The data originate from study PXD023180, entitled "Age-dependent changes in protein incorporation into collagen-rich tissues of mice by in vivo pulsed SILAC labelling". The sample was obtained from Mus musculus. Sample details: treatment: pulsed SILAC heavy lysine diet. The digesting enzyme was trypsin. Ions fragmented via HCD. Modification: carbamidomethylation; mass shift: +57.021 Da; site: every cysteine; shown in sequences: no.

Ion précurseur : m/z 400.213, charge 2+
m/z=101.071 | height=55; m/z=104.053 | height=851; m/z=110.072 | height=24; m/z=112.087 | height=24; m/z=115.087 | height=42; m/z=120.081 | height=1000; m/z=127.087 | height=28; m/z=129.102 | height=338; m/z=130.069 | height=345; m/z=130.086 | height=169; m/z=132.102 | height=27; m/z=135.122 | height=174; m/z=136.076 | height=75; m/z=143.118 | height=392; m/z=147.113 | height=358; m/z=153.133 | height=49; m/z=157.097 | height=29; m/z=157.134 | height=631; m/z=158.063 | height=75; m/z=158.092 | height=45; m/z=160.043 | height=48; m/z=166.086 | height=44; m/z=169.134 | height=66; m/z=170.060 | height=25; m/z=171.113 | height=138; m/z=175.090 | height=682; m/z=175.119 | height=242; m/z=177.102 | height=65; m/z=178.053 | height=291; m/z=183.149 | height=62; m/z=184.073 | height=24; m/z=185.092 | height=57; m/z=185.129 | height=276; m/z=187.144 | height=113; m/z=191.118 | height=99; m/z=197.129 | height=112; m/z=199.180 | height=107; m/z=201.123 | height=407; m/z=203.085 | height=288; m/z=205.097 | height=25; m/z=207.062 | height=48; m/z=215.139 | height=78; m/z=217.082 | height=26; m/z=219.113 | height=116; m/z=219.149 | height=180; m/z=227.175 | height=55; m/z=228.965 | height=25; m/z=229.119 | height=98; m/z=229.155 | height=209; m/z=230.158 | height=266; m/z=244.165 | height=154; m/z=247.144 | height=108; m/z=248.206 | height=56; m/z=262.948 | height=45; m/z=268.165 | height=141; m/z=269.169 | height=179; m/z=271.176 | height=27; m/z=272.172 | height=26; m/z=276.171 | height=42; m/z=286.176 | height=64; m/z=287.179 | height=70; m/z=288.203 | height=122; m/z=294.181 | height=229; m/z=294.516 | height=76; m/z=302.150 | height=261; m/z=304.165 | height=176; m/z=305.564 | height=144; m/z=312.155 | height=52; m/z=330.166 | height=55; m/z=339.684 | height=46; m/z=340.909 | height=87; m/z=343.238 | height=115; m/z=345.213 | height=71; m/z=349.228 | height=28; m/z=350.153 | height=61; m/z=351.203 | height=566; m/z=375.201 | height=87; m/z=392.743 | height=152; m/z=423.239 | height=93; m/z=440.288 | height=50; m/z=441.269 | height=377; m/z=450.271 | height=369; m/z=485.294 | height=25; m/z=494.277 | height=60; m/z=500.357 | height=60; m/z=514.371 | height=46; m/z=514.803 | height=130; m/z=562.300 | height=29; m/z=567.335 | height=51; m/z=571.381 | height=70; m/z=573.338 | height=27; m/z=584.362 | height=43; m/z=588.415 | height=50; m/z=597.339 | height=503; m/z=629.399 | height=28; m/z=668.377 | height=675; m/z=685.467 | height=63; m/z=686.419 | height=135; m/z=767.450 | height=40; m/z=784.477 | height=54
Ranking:
  MAFVGFK	firm, 99%
Molecular formula: C39H58N8O8S
Calculated mass: 798.4098 Da
Intensity explained: 42%
Bonds covered: 6 of 6
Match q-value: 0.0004
Organism: Mus musculus
Order not fixed by the main ion series: none
Matched peaks:
104.053	immonium M
120.081	immonium F
129.102	y1-H2O
130.086	y1-NH3
147.113	y1
175.090	a2
203.085	b2
276.171	y2-H2O
294.181	y2
304.165	internal-FVG
350.153	b3
351.203	y3
375.201	internal-AFVG
450.271	y4
597.339	y5
668.377	y6